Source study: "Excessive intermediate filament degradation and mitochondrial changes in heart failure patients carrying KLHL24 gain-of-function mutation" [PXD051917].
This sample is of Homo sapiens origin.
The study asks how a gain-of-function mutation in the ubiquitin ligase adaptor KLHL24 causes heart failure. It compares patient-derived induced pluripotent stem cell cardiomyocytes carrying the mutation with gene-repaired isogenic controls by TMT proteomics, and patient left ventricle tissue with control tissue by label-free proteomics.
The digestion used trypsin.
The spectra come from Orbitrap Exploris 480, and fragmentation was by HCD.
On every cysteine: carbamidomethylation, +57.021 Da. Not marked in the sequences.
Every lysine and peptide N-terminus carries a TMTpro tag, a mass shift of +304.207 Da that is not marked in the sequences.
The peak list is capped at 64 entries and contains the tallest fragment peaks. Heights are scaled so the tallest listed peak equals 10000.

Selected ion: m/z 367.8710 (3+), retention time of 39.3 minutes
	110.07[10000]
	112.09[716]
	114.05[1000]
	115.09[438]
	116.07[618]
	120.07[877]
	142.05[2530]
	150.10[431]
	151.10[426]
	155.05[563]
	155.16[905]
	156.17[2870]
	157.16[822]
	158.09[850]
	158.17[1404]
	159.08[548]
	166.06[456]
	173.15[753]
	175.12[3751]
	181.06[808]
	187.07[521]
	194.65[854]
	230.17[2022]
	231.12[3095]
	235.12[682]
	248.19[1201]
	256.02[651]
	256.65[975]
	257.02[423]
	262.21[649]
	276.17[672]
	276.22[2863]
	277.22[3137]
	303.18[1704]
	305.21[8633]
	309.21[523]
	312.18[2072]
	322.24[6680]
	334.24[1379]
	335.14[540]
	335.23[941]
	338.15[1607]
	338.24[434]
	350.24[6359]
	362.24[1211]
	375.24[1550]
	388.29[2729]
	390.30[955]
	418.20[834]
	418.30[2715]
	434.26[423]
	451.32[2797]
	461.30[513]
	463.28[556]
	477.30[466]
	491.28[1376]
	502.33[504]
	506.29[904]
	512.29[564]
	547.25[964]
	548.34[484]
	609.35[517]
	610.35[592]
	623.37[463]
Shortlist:
1) LHEDGAR	98%
Modifications: only the fixed ones
Elemental formula: C40[13C]7H77N13[15N]2O15
Cleavages seen: 5 of 6
Neutral mass: 1100.591 Da
Order taken from the database: G5-A6
Peak assignments: y1 (175.12), y3 (303.18), y4 (418.20), y5 (547.25), b1 (418.30), y1-NH3 (158.09), a1 (390.30), imm H (110.07), imm R-NH3 (112.09), tag ion (305.21)